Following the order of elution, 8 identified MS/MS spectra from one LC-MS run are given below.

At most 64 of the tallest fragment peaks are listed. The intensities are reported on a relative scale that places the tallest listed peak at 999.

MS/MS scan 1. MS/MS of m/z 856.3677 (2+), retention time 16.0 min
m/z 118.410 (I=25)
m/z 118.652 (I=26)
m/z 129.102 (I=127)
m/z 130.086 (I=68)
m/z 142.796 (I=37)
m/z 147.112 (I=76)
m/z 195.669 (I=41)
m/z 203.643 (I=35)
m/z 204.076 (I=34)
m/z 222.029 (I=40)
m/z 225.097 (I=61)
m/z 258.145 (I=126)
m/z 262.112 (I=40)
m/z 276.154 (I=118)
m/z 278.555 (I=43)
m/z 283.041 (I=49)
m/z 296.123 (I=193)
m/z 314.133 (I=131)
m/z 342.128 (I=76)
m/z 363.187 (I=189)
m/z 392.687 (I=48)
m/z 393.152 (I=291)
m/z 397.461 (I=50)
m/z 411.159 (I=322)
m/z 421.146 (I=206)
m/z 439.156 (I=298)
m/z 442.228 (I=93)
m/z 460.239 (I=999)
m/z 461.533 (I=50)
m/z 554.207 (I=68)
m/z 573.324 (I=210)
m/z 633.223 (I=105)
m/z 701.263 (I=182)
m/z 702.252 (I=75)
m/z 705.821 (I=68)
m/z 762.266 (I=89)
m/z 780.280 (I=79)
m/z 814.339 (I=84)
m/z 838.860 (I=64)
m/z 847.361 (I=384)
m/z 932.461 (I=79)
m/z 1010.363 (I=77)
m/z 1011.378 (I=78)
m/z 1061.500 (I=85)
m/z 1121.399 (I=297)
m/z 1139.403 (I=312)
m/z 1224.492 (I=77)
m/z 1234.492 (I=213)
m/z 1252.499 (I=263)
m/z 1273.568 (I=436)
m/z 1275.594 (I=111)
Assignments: y1 (147.112), y2 (276.154), y3 (363.187), y4 (460.239), y5 (573.324), y8 (932.461), y9 (1061.500), y11 (1273.568), y12 2+ (705.821), b4 (439.156), b7 (780.280), b9 (1010.363), b10 (1139.403), b11 (1252.499), y1-H2O (129.102), y1-NH3 (130.086), y2-H2O (258.145), y4-H2O (442.228), b4-H2O (421.146), b6-H2O (633.223), b7-H2O (762.266), b10-H2O (1121.399), b11-H2O (1234.492), a4 (411.159), a11 (1224.492), prec-H2O 2+ (847.361), internal-PSE-H2O (296.123), internal-PSE (314.133), internal-PDE (342.128), internal-PDETEE (701.263)
Top candidate: EGDHPDETEELPSEK, probability 99%
Monoisotopic mass: 1710.7221 Da
Precursor error: -0.7 ppm
Cleavages seen: 10 of 14
Neutral mass: 1710.721 Da

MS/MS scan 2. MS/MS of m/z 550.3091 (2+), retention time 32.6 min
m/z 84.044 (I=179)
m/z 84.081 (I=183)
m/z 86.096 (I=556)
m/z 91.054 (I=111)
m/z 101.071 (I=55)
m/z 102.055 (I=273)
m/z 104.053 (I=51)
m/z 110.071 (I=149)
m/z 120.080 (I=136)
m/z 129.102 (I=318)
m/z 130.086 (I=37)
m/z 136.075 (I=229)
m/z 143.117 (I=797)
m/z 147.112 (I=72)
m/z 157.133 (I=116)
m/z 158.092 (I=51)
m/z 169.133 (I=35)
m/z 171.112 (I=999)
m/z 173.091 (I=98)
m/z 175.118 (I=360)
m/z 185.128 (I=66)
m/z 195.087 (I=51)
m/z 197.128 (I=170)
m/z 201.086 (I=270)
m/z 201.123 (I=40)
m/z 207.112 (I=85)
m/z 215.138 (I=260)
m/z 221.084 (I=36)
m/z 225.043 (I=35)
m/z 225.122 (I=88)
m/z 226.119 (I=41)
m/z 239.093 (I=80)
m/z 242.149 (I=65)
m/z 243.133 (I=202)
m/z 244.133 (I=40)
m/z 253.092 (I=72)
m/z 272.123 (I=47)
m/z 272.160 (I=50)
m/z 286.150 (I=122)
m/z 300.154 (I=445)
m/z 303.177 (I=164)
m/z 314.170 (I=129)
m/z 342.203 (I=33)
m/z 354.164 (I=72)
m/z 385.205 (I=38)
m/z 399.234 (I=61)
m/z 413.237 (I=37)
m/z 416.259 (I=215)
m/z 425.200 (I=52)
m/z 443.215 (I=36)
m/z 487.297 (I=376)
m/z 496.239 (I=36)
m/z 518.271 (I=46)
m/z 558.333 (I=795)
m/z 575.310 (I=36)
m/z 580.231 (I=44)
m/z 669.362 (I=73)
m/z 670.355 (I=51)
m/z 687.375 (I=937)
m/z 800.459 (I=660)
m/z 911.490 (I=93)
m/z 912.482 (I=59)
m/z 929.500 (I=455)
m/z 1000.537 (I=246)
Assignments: y1 (175.118), y2 (303.177), y3 (416.259), y4 (487.297), y5 (558.333), y6 (687.375), y7 (800.459), y8 (929.500), y9 (1000.537), b2 (171.112), b3 (300.154), b4 (413.237), y1-NH3 (158.092), y2-NH3 (286.150), y3-NH3 (399.234), y6-H2O (669.362), y6-NH3 (670.355), y8-H2O (911.490), y8-NH3 (912.482), a2 (143.117), a3 (272.160), internal-AL-CO (157.133), internal-AE-CO (173.091), internal-AL (185.128), internal-AE (201.086), internal-EL-CO (215.138), internal-EL-H2O (225.122), internal-LQ (242.149), internal-EL (243.133), internal-EAA (272.123), internal-AEL (314.170), internal-LEAA (385.205), internal-AELE (443.215), imm(E-H2O) (84.044), imm(L/I) (86.096), imm(Q) (101.071), imm(E) (102.055)
Top candidate: VAELEAALQR, probability 99%
Monoisotopic mass: 1098.6033 Da
Precursor error: +0.3 ppm
Cleavages seen: 9 of 9
Neutral mass: 1098.604 Da

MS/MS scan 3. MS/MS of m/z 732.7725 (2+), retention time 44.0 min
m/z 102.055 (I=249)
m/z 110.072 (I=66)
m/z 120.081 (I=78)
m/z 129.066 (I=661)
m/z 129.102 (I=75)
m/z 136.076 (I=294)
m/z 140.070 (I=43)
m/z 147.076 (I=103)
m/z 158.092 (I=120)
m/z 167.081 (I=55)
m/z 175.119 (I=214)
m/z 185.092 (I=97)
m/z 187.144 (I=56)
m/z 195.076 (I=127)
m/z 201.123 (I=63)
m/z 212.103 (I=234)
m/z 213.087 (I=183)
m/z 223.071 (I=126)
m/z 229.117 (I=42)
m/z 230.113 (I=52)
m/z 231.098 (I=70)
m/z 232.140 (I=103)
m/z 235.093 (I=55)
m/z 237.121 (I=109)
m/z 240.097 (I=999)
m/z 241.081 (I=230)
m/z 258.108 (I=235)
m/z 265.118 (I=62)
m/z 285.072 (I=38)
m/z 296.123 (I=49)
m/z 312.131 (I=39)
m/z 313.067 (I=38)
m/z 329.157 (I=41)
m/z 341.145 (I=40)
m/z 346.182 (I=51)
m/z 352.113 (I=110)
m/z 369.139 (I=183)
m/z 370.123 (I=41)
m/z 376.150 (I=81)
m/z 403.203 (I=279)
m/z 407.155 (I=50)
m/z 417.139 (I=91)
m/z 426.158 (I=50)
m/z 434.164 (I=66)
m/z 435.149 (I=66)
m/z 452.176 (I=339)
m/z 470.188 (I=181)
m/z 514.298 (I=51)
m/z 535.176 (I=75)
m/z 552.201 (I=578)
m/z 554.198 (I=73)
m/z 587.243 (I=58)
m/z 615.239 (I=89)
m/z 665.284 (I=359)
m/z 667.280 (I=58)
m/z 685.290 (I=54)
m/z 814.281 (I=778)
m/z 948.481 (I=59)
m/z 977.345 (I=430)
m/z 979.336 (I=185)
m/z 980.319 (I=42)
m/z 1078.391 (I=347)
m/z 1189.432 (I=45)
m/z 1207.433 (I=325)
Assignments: y1 (175.119), y2 (232.140), y3 (346.182), y4 (403.203), y5 (552.201), y6 (665.284), y7 (814.281), y8 (977.345), y9 (1078.391), y10 (1207.433), b2 (258.108), y1-NH3 (158.092), y3-NH3 (329.157), y5-NH3 (535.176), y10-H2O (1189.432), b2-H2O (240.097), b2-NH3 (241.081), b3-H2O (369.139), b3-NH3 (370.123), b4-H2O (470.188), a1 (102.055), a2 (230.113), internal-ET-H2O (213.087), internal-ET (231.098), internal-TY-CO (237.121), internal-TY (265.118), internal-YC[+45.9877]-CO (285.072), internal-YC[+45.9877] (313.067), imm(Y) (136.076)
Top candidate: EQETYC[+45.9877]IC[+45.9877]GNGR, probability 90%
Neutral mass: 1463.530 Da

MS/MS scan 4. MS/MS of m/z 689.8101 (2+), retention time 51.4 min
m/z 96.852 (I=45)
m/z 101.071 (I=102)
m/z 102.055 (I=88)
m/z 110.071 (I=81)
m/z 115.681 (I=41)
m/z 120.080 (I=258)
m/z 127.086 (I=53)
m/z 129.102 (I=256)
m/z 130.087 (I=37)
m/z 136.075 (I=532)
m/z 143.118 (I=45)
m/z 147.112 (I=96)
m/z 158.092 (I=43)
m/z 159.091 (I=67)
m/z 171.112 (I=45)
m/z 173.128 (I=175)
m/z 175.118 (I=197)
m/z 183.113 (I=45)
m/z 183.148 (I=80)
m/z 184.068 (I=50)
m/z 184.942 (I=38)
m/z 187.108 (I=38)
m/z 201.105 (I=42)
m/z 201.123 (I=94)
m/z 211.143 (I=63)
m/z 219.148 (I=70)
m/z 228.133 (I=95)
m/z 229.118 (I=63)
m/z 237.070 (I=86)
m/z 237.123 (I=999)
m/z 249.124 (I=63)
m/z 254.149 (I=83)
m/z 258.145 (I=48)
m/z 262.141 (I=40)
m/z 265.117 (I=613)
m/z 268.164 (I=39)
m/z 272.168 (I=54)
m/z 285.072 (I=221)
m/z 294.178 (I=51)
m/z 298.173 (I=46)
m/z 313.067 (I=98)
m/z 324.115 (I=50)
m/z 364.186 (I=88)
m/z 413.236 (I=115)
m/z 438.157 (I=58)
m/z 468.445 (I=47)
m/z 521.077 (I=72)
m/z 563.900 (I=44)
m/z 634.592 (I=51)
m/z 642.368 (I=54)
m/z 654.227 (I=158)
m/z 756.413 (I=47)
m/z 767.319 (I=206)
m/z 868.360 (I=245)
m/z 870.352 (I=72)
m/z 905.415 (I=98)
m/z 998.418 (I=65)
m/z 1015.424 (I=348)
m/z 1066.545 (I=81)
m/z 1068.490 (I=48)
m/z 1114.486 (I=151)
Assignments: y1 (175.118), y2 (324.115), y3 (438.157), y5 (654.227), y6 (767.319), y7 (868.360), y8 (1015.424), y9 (1114.486), b2 (265.117), b3 (364.186), y1-NH3 (158.092), y8-NH3 (998.418), a2 (237.123), internal-IS-CO (173.128), internal-IS-H2O (183.113), internal-IS (201.123), internal-FT (249.124), imm(E) (102.055), imm(F) (120.080), imm(Y) (136.075)
Top candidate: TYVFTISENC[+45.9877]R, probability 90%
Neutral mass: 1377.606 Da

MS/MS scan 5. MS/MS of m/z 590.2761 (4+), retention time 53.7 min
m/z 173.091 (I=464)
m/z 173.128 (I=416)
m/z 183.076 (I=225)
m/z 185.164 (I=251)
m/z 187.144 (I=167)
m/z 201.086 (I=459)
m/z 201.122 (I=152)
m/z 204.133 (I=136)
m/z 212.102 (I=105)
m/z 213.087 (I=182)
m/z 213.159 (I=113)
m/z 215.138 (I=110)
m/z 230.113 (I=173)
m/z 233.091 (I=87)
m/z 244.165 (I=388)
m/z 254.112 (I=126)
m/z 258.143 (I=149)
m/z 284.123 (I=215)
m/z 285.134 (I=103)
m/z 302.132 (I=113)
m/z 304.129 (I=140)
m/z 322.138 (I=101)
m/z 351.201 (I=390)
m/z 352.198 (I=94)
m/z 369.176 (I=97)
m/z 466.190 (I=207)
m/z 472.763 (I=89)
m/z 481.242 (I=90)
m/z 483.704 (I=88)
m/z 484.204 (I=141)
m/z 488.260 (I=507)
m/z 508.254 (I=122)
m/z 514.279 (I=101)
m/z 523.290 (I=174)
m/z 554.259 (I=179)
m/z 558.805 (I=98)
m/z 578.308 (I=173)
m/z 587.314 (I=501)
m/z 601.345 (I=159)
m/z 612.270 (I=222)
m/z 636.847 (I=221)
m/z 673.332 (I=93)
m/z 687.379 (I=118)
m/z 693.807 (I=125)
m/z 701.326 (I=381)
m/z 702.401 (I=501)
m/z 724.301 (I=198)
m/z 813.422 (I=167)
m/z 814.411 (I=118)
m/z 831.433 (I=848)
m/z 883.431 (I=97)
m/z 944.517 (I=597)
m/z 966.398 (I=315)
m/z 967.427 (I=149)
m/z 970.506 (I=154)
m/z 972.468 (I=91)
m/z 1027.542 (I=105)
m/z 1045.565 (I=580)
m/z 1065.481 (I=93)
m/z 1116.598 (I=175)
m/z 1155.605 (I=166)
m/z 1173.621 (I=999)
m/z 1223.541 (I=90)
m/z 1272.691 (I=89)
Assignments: y2 (244.165), y6 (724.301), y8 (966.398), y8 2+ (483.704), y9 (1065.481), y11 (1223.541), y11 2+ (612.270), y12 2+ (693.807), b4 (554.259), b5 (701.326), b6 (814.411), b8 (972.468), b7-H2O (883.431), a5 (673.332)
Top candidate: KYFDFLSAYSAVNQGHC[+45.9877]HPK, probability 90%
Neutral mass: 2357.075 Da

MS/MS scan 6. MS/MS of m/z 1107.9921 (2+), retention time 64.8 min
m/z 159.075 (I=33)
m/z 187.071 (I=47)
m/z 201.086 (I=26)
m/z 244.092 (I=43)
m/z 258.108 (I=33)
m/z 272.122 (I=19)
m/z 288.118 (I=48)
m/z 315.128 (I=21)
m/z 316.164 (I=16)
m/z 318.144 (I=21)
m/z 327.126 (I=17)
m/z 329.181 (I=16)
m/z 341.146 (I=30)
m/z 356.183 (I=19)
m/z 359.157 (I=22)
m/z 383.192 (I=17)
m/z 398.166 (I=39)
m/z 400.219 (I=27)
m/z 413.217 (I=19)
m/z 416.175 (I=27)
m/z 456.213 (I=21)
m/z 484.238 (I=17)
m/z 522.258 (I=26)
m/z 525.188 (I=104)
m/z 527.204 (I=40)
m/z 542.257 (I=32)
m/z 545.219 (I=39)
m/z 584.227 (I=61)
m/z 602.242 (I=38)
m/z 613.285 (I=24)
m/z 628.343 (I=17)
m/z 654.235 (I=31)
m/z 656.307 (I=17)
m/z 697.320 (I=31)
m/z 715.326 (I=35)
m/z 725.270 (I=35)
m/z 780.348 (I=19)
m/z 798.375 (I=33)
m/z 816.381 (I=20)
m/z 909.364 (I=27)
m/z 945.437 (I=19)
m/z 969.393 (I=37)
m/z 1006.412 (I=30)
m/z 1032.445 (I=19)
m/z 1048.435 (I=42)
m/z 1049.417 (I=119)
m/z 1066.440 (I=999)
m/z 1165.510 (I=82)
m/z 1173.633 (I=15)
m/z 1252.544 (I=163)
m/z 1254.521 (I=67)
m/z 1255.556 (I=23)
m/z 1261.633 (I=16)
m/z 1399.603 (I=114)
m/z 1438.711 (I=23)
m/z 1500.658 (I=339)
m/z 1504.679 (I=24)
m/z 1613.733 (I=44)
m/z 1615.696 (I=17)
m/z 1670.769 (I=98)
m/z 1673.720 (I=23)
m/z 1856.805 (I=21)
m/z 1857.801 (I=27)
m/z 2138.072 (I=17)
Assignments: y5 (525.188), y6 (654.235), y7 (725.270), y9 (969.393), y10 (1066.440), y11 (1165.510), y12 (1252.544), y13 (1399.603), y14 (1500.658), y15 (1613.733), y16 (1670.769), y18 (1856.805), b2 (159.075), b3 (288.118), b4 (359.157), b5 (416.175), b6 (545.219), b7 (602.242), b8 (715.326), b9 (816.381), y10-H2O (1048.435), y10-NH3 (1049.417), b4-H2O (341.146), b5-H2O (398.166), b6-H2O (527.204), b7-H2O (584.227), b8-H2O (697.320), b9-H2O (798.375), b10-H2O (945.437), b11-H2O (1032.445), internal-GE (187.071), internal-AE (201.086), internal-GEG (244.092), internal-EAG (258.108), internal-AEA (272.122), internal-AGEG (315.128), internal-PFA (316.164), internal-PPFA (413.217), internal-PPFAE (542.257), y18 iso1 (1857.801)
Top candidate: SAEAGEGITFSVPPFAEGGSC[+45.9877]R, probability 90%
Neutral mass: 2213.970 Da

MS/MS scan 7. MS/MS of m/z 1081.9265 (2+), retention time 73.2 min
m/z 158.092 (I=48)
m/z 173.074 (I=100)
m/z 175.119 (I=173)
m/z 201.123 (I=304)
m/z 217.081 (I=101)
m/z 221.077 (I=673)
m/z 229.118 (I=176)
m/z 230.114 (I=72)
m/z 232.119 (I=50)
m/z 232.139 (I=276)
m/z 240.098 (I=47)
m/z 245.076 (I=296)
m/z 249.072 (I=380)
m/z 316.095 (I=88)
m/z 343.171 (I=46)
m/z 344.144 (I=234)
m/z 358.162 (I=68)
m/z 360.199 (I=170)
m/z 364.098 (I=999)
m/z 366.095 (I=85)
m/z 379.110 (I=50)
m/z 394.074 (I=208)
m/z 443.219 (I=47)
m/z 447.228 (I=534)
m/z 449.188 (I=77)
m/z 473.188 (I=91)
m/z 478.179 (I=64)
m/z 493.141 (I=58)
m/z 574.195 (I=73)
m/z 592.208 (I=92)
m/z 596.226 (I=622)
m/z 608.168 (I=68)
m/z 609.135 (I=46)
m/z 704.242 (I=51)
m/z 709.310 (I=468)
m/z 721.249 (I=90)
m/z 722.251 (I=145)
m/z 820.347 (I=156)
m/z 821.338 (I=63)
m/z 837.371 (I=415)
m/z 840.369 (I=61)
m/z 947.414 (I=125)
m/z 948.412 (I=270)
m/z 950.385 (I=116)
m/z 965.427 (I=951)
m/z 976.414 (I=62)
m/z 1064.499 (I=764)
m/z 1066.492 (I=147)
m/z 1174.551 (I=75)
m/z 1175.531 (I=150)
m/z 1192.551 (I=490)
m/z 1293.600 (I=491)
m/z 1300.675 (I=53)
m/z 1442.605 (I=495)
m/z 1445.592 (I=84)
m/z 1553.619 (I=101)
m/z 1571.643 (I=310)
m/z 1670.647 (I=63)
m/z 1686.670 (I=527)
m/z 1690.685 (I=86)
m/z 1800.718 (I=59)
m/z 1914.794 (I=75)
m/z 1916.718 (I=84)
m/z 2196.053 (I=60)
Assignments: y1 (175.119), y2 (232.139), y3 (360.199), y4 (447.228), y5 (596.226), y6 (709.310), y7 (837.371), y8 (965.427), y9 (1064.499), y10 (1192.551), y11 (1293.600), y12 (1442.605), y13 (1571.643), y14 (1686.670), y16 (1914.794), b2 (249.072), b3 (364.098), b5 (592.208), b6 (721.249), y1-NH3 (158.092), y3-NH3 (343.171), y7-NH3 (820.347), y8-H2O (947.414), y8-NH3 (948.412), y10-H2O (1174.551), y10-NH3 (1175.531), y13-H2O (1553.619), b5-H2O (574.195), a2 (221.077), internal-DI-CO (201.123), internal-DE-CO (217.081), internal-DI (229.118), internal-TQ (230.114), internal-DE (245.076), internal-DID (344.144), internal-IDE (358.162), internal-C[+45.9877]TQ (379.110), internal-DEC[+45.9877] (394.074), internal-DIDE (473.188), internal-C[+45.9877]TQV (478.179)
Top candidate: C[+45.9877]VDIDEC[+45.9877]TQVQQLC[+45.9877]SQGR, probability 90%
Neutral mass: 2161.838 Da

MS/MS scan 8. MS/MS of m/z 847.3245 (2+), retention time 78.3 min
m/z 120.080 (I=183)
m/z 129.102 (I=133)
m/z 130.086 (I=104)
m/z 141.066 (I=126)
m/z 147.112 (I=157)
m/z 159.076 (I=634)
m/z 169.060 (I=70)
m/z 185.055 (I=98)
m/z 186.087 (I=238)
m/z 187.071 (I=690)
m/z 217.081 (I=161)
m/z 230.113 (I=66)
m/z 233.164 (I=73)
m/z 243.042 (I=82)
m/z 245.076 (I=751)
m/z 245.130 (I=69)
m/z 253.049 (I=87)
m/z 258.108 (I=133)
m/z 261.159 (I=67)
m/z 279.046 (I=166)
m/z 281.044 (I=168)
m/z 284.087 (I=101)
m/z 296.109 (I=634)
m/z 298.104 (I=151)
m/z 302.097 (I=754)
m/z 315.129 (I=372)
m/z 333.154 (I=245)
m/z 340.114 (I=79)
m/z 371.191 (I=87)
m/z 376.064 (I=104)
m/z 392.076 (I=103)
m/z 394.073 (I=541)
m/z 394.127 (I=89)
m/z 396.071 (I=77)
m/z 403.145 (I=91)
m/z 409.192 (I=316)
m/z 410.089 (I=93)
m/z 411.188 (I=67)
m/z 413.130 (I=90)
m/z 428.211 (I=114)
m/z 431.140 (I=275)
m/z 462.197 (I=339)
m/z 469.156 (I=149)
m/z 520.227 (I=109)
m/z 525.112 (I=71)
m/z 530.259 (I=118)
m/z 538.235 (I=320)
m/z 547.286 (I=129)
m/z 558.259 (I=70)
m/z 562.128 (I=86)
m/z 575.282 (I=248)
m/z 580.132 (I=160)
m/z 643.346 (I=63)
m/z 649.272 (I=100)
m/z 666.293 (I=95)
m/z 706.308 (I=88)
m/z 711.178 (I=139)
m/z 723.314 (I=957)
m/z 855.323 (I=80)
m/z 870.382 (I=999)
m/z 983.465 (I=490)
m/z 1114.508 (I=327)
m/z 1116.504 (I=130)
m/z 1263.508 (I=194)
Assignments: y1 (147.112), y2 (296.109), y3 (409.192), y4 (538.235), y5 (666.293), y6 (723.314), y7 (870.382), y8 (983.465), y9 (1114.508), y10 (1263.508), b2 (187.071), b3 (302.097), b4 (431.140), b5 (580.132), b6 (711.178), y1-H2O (129.102), y1-NH3 (130.086), y4-H2O (520.227), y5-NH3 (649.272), b2-H2O (169.060), b3-H2O (284.087), b4-H2O (413.130), b5-H2O (562.128), a2 (159.076), a4 (403.145), internal-GQ (186.087), internal-DE-CO (217.081), internal-QE-CO (230.113), internal-LF-CO (233.164), internal-DE (245.076), internal-ML (245.130), internal-C[+45.9877]M-CO (253.049), internal-QE (258.108), internal-LF (261.159), internal-EC[+45.9877] (279.046), internal-C[+45.9877]M (281.044), internal-GQE (315.129), internal-FGQ (333.154), internal-QEI (371.191), internal-DEC[+45.9877]-H2O (376.064), internal-EC[+45.9877]M-H2O (392.076), internal-DEC[+45.9877] (394.073), internal-C[+45.9877]ML (394.127), internal-EC[+45.9877]M (410.089), internal-GQEI (428.211), internal-FGQE (462.197), internal-DEC[+45.9877]M (525.112), imm(F) (120.080)
Top candidate: DADEC[+45.9877]MLFGQEIC[+45.9877]K, probability 90%
Neutral mass: 1692.634 Da

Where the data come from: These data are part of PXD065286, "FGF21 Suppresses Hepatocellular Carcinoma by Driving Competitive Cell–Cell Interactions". Source species: Canis lupus familiaris. MDCK cells with Tet-induced Scrib shRNA, biotin-switch assay, S-nitrosylated cysteines labelled with iodoTMT, anti-FLAG immunoprecipitation of ASK1, tryptic digestion, LC-MS/MS on Q Exactive. Conditions of this sample: strain: MDCK; material: cells; genotype: FLAG-tagged ASK1 stable expression with tetracycline-inducible Scrib shRNA; extract: biotin switch, anti-FLAG immunoprecipitation of ASK1, trypsin digest. Proteolysis: trypsin. The mass spectrometer was Q Exactive.